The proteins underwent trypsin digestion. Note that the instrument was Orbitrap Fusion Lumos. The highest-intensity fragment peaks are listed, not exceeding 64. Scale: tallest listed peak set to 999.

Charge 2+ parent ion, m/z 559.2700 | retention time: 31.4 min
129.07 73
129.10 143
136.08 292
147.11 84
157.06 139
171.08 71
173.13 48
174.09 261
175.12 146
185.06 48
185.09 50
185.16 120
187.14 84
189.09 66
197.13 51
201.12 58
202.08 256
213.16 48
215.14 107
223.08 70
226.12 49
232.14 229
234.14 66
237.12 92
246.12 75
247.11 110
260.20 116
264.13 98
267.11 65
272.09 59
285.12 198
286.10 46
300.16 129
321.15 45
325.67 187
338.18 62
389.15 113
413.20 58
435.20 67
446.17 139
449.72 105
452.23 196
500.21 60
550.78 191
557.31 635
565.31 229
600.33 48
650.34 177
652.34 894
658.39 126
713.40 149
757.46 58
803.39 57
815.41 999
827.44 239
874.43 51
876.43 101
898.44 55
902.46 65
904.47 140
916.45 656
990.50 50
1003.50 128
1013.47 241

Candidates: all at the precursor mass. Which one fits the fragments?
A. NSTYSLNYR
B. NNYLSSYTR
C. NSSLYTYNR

Option: A; peptide: NSTYSLNYR.

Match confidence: 0.99
Assignments: y1+ (175.12), y2+ (338.18), y3+ (452.23), y4+ (565.31), y5+ (652.34), y6+ (815.41), y7+ (916.45), y8+ (1003.50), b2+ (202.08), y2-NH3+ (321.15), y3-NH3+ (435.20), y7-H2O+ (898.44), y7-H2O++ (449.72), b2-NH3+ (185.06), b3-H2O+ (285.12), b3-NH3+ (286.10), a2+ (174.09), int(ST-H2O) (171.08), int(SL-CO) (173.13), int(ST) (189.09), int(SL) (201.12), Imm-Y (136.08)